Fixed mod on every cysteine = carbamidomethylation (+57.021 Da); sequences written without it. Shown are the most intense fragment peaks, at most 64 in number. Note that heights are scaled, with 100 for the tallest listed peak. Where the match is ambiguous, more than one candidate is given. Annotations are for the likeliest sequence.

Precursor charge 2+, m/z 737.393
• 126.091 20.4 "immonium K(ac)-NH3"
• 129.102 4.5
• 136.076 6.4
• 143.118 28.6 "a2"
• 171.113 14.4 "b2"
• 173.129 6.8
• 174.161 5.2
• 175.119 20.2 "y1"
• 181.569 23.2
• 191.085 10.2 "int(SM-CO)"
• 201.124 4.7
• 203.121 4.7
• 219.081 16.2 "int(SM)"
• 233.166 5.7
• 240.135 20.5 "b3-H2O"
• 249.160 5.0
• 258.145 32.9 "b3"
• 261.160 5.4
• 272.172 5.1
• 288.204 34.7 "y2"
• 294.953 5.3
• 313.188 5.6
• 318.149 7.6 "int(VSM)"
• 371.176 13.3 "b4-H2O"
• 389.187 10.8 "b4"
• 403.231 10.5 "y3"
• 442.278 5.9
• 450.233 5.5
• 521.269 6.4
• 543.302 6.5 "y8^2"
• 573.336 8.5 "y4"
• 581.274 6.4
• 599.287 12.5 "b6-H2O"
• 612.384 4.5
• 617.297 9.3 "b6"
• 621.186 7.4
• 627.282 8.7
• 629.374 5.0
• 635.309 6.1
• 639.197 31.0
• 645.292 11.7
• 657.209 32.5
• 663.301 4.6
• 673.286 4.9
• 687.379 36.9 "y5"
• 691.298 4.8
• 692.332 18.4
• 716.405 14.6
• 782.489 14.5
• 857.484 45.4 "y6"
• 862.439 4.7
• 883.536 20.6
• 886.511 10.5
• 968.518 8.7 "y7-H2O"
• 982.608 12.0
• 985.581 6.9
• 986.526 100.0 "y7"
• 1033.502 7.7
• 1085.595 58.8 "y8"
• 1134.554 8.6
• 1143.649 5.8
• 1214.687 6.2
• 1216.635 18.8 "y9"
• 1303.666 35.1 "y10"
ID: AVSMVEK[Acetyl]NK[Acetyl]DIR 0.90
Molecular formula: C62H108N18O21S | Theoretical neutral mass: 1472.7657 Da | Explained intensity: 62% | Bonds covered: 10 of 11 | Species: Saccharomyces cerevisiae | Observed mass: 1472.771 Da

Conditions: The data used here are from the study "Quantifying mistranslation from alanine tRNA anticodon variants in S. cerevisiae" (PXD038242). The sample was sourced from Saccharomyces cerevisiae. Conditions of this sample: material: cells; medium: medium lacking leucine and uracil. The digestion used trypsin. These are HCD spectra acquired on Orbitrap Eclipse.